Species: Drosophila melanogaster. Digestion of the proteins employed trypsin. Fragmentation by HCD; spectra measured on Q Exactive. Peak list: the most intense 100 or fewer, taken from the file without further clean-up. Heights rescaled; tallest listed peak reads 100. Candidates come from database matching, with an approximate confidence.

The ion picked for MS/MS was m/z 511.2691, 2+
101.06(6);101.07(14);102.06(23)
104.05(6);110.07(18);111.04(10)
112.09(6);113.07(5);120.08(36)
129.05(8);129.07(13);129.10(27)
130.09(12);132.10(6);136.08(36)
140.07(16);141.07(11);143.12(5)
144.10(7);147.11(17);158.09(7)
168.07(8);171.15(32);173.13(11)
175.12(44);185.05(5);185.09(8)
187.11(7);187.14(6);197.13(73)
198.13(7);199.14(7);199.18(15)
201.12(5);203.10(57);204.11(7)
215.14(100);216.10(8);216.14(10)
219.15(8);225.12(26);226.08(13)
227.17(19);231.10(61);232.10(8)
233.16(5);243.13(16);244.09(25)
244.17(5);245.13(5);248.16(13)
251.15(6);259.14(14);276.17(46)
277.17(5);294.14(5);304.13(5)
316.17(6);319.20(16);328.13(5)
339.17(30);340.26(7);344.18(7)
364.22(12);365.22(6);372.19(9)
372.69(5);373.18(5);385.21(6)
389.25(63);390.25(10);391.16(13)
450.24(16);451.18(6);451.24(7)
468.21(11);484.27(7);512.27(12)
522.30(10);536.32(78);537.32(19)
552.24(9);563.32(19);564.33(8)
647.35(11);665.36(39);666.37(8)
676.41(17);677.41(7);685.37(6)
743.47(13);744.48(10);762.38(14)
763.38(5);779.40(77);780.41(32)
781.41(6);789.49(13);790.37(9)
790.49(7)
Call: ELNEFLTR
Match confidence: high
Other candidates: none
Modified residues: none; Chemical formula: C45H72N12O15; Precursor error: -0.4 ppm; Termini: one end was not made by the enzyme
Fragment annotation:
102.06,a1
112.09,immonium R-NH3
120.08,immonium F
158.09,y1-NH3
175.12,y1
215.14,a2
216.10,int(NE-CO)
216.14,a2 13C
225.12,b2-H2O
226.08,int(NE-H2O)
243.13,b2
244.09,int(NE)
259.14,y2-NH3
276.17,y2
277.17,y2 13C
339.17,b3-H2O
389.25,y3
390.25,y3 13C
391.16,int(NEF)
468.21,b4-H2O
536.32,y4
537.32,y4 13C
647.35,y5-H2O
665.36,y5
762.38,y6-NH3
763.38,y6-NH3 13C
779.40,y6
780.41,y6 13C
781.41,y6 13C2